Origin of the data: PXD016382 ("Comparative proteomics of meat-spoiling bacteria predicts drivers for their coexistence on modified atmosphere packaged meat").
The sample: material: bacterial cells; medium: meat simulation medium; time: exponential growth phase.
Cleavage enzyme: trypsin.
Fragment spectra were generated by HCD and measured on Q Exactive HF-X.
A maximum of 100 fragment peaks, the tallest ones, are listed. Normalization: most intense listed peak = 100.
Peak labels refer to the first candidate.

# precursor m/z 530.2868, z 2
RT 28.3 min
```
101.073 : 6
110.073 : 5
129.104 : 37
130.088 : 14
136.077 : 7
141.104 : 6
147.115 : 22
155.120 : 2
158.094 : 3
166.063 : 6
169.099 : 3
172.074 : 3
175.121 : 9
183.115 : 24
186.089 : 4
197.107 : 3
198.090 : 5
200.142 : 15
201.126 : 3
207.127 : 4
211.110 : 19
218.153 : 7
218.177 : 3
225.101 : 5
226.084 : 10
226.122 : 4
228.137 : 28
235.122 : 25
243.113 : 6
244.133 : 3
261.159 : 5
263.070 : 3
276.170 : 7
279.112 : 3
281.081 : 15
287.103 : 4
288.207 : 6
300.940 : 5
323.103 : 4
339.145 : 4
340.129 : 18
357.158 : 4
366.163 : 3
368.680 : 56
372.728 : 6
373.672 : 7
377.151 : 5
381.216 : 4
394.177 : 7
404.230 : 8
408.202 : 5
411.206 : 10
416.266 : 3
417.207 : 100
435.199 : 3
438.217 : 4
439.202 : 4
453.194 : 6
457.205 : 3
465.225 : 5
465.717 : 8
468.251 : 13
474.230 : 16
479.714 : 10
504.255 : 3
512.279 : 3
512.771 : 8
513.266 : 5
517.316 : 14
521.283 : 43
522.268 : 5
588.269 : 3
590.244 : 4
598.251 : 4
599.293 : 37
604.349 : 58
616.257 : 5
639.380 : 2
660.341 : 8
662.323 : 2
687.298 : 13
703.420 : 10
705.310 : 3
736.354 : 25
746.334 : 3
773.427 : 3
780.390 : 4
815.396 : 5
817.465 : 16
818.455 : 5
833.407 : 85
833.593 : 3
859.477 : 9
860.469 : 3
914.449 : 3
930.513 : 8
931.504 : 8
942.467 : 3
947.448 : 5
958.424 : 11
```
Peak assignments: 175.121 [y1 +R], 276.170 [y2 +T], 404.230 [y3 +Q], 517.316 [y4 +L], 604.349 [y5 +S], 703.420 [y6 +V], 817.465 [y7 +N], 931.504 [y8 +N], 243.113 [b2 +QN], 357.158 [b3 +N], 158.094 [y1-NH3], 225.101 [b2-H2O], 226.084 [b2-NH3], 339.145 [b3-H2O], 340.129 [b3-NH3], 438.217 [b4-H2O], 439.202 [b4-NH3], 101.073 [a1], 521.283 [precursor-H2O 2+]
Likeliest peptide: QNNVSLQTR
Assignment confidence: very high
PTMs: none
Chemical formula: C42H74N16O16
Theoretical neutral mass: 1058.5469 Da
Matched intensity: 22%
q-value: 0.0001
Neutral mass: 1058.559 Da
Order not shown by the fragments: none